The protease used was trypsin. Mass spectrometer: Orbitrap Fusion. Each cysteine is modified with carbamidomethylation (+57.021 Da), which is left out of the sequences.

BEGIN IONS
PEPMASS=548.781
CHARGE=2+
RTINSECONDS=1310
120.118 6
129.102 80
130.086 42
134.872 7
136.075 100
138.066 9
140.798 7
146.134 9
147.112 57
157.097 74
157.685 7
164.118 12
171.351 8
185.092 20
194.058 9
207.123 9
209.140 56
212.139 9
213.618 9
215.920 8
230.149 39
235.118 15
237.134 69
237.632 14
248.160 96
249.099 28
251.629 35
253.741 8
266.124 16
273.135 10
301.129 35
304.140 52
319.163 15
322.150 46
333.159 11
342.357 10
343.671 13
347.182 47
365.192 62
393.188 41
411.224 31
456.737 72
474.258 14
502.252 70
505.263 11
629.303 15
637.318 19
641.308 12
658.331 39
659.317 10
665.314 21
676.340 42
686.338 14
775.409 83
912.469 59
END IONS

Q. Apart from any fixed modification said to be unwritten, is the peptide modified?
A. No reportable modification.

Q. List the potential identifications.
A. SPHVQHYTK, 0.99

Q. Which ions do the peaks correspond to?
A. 136.075 immonium Y, 248.160 y2, 775.409 y6, 129.102 y1-H2O, 157.097 a2, 456.737 y7++, 502.252 int(HVQH), 237.134 int(HV), 365.192 int(HVQ), 912.469 y7, 147.112 y1, 209.140 int(HV-CO), 304.140 b3-H2O, 322.150 b3, 130.086 y1-NH3, 676.340 y5, 658.331 y5-H2O, 230.149 y2-H2O, 301.129 int(HY), 411.224 y3, 185.092 b2, 266.124 int(QH), 235.118 int(PH), 686.338 b6, 343.671 b6++, 505.263 y8++, 273.135 int(HY-CO), 659.317 y5-NH3, 207.123 int(PH-CO)